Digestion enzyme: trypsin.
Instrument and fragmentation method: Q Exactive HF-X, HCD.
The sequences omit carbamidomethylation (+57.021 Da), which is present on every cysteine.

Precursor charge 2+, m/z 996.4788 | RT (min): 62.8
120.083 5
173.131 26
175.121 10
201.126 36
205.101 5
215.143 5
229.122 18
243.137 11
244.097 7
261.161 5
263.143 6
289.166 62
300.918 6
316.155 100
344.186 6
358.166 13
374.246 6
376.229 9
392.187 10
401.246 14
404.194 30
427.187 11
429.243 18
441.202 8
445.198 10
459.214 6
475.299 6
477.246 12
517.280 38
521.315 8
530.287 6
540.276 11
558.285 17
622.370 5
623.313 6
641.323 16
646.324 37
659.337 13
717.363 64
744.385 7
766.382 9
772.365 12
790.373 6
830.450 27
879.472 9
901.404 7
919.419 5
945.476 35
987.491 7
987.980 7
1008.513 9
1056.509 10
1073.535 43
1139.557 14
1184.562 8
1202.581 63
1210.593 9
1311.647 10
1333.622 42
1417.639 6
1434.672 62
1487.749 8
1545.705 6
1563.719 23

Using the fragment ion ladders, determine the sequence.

The precursor at m/z 996.4788, charge 2+, has a neutral mass of 1990.943 Da.

From the C-terminus, the y series, with water plus one proton (19.018) as its origin:
y1 175.121: +156.103 = R
y2 289.166: +114.045 = N
y3 404.194: +115.028 = D
y4 517.280: +113.086 = L/I
y5 646.324: +129.044 = E
y6 717.363: +71.039 = A
y7 830.450: +113.087 = L/I
y8 945.476: +115.026 = D
y9 1073.535: +128.059 = Q
y10 1202.581: +129.046 = E
y11 1333.622: +131.041 = M
y12 1434.672: +101.050 = T
y13 1563.719: +129.047 = E
Gap between the last y ion and the whole peptide (MH+): 428.23 = an unread stretch

b fragments, read from the N-terminus, starting with one proton (1.007):
b2 201.126: +200.119 = a gap that fits L/I + S, or T + V (order open)
b3 316.155: +115.029 = D
b4 429.243: +113.088 = L/I
b5 558.285: +129.042 = E
b6 659.337: +101.052 = T
b7 790.373: +131.036 = M
b8 919.419: +129.046 = E

Partial sequence: {200.119}DLETMEQDLAELDNR. Read L as L or I.

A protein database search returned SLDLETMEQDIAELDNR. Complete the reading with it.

The gap of 200.119 is SL, calculated 200.116.
The peptide's calculated mass is 1990.915 Da.

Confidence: confident
Fragment annotation: a2 at 173.131 | y1 at 175.121 | b2 at 201.126 | int. LE-CO at 215.143 | int. LD at 229.122 | int. LE at 243.137 | int. QD at 244.097 | y2 at 289.166 | b3 at 316.155 | int. LET at 344.186 | int. DLE at 358.166 | a4 at 401.246 | y3 at 404.194 | b4 at 429.243 | int. DLET at 459.214 | y4 at 517.280 | a5 at 530.287 | b5-H2O at 540.276 | b5 at 558.285 | b6-H2O at 641.323 | y5 at 646.324 | b6 at 659.337 | y6 at 717.363 | b7-H2O at 772.365 | b7 at 790.373 | y7 at 830.450 | b8-H2O at 901.404 | b8 at 919.419 | y8 at 945.476 | y9-NH3 at 1056.509 | y9 at 1073.535 | y10-H2O at 1184.562 | y10 at 1202.581 | y11 at 1333.622 | y12-NH3 at 1417.639 | y12 at 1434.672 | y13-H2O at 1545.705 | y13 at 1563.719